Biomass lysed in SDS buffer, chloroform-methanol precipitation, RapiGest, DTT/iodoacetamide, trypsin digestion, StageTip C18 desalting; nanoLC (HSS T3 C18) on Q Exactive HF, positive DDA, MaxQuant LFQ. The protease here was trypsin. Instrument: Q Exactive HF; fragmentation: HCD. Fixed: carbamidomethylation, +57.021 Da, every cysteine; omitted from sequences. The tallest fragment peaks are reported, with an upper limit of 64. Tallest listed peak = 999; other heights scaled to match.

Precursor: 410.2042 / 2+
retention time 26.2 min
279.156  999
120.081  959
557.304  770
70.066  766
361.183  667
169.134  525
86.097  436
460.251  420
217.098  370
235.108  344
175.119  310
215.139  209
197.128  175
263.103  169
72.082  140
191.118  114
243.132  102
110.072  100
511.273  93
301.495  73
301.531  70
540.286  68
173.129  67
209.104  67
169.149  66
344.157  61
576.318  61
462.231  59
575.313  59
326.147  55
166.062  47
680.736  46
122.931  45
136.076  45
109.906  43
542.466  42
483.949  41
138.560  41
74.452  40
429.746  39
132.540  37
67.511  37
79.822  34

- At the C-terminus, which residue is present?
  That is arginine (R).

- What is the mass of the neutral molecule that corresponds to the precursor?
  By the relation M = (m/z − 1.00728) × 2, M is 818.394 Da.

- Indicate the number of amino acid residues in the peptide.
  Residues: 7.

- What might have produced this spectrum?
  1. FDPVGER - high, 90%

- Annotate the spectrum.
  175.119,y1
361.183,y3
460.251,y4
557.304,y5
279.156,y5^2
263.103,b2
344.157,y3-NH3
235.108,a2
169.134,int(PV-CO)
197.128,int(PV)
70.066,Imm-P
72.082,Imm-V
120.081,Imm-F

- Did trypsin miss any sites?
  No site was missed.